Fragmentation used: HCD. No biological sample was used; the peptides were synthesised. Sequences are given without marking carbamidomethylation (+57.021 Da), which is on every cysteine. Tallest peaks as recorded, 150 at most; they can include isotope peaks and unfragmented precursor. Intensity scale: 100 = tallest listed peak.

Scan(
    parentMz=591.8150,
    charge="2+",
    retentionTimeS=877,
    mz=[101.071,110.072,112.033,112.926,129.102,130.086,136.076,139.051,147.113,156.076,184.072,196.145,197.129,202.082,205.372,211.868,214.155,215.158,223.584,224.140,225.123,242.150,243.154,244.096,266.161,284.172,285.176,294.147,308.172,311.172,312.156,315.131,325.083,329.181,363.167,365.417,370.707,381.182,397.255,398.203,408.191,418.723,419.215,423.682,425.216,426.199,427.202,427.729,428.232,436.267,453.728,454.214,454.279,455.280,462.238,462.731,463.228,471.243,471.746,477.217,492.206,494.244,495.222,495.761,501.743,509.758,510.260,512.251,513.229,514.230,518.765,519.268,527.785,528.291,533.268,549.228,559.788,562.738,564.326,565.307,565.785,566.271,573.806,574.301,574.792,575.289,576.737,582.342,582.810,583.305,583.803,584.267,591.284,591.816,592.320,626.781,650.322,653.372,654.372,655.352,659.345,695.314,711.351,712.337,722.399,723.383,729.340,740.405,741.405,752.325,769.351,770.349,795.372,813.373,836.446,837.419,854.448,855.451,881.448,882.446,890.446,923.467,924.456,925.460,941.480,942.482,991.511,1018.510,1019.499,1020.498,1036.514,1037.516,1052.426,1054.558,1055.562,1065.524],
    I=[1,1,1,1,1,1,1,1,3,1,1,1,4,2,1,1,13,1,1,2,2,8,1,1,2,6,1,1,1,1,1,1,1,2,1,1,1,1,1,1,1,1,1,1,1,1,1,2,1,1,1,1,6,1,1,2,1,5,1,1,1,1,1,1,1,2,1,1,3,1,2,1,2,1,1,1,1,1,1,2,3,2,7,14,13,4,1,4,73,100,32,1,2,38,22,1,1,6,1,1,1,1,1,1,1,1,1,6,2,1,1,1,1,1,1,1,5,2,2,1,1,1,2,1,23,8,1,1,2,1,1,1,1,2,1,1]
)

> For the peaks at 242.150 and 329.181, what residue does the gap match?
Gap: 87.031 | Match: serine (S) | Residue mass: 87.032

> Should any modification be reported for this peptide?
None to report.

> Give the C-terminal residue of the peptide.
K = lysine.

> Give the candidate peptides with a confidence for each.
1. QLSNSAQGLHK | almost certain

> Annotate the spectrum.
101.071 -> a1, 110.072 -> H immonium, 129.102 -> y1-H2O, 130.086 -> y1-NH3, 147.113 -> y1, 184.072 -> internal SN-H2O, 202.082 -> internal SN, 214.155 -> a2, 215.158 -> a2 13C, 224.140 -> b2-H2O, 225.123 -> b2-NH3, 242.150 -> b2, 243.154 -> b2 13C, 266.161 -> y2-H2O, 284.172 -> y2, 285.176 -> y2 13C, 308.172 -> internal GLH, 311.172 -> b3-H2O, 312.156 -> b3-NH3, 329.181 -> b3, 370.707 -> y7(2+), 397.255 -> y3, 418.723 -> y8-H2O(2+), 419.215 -> y8-NH3(2+), 425.216 -> b4-H2O, 426.199 -> b4-NH3, 427.202 -> b4-NH3 13C, 427.729 -> y8(2+), 428.232 -> y8(2+) 13C, 436.267 -> y4-H2O, 454.279 -> y4, 455.280 -> y4 13C, 462.238 -> y9-H2O(2+), 462.731 -> y9-NH3(2+), 471.243 -> y9(2+), 471.746 -> y9(2+) 13C, 509.758 -> b10-H2O(2+), 510.260 -> b10-H2O(2+) 13C, 512.251 -> b5-H2O, 513.229 -> b5-NH3, 514.230 -> b5-NH3 13C, 518.765 -> b10(2+), 519.268 -> b10(2+) 13C, 527.785 -> y10(2+), 528.291 -> y10(2+) 13C, 565.307 -> y5-NH3, 582.342 -> y5, 582.810 -> precursor-H2O(2+), 583.305 -> precursor-NH3(2+), 583.803 -> precursor-NH3(2+) 13C, 584.267 -> b6-NH3, 591.816 -> precursor(2+), 592.320 -> precursor(2+) 13C, 653.372 -> y6, 654.372 -> y6 13C, 722.399 -> y7-H2O, 723.383 -> y7-NH3, 740.405 -> y7, 741.405 -> y7 13C, 769.351 -> b8-NH3, 770.349 -> b8-NH3 13C, 837.419 -> y8-NH3, 854.448 -> y8, 855.451 -> y8 13C, 881.448 -> b9-H2O, 882.446 -> b9-H2O 13C, 923.467 -> y9-H2O, 924.456 -> y9-NH3, 925.460 -> y9-NH3 13C, 941.480 -> y9, 942.482 -> y9 13C, 1018.510 -> b10-H2O, 1019.499 -> b10-NH3, 1020.498 -> b10-NH3 13C, 1036.514 -> b10, 1037.516 -> b10 13C, 1054.558 -> y10, 1055.562 -> y10 13C

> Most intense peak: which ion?
Ion precursor-NH3(2+) is the peak at m/z 583.305: the whole peptide after loss of ammonia.